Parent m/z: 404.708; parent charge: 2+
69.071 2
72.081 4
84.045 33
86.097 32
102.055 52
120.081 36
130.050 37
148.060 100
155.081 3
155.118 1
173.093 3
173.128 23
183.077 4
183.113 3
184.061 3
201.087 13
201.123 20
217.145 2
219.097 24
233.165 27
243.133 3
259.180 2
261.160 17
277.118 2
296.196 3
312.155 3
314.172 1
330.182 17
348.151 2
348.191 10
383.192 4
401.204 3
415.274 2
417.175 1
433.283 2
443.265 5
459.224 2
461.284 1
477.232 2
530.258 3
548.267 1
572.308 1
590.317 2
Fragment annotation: y1 +E (148.060), y2 +A (219.097), b2 +FI (261.160), b3 +S (348.191), b5 +IE (590.317), y1-18 (130.050), y2-18 (201.087), b3-18 (330.182), b4-18 (443.265), b5-18 (572.308), a2 (233.165), IS-28 internal (173.128), IS-18 internal (183.113), IS internal (201.123), IE internal (243.133), IEA internal (314.172), SIEA internal (401.204), imm. E-18 (84.045), imm. L/I (86.097), imm. E (102.055), imm. F (120.081)
Hits:
* FISIEAE (secure, 99%)
Mods: none; Elemental formula: C37H57N7O13; Calculated monoisotopic mass: 807.4014 Da; Explained intensity: 90%; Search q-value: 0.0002; Measured neutral mass: 807.401 Da

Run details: The protease used was trypsin. These are HCD spectra.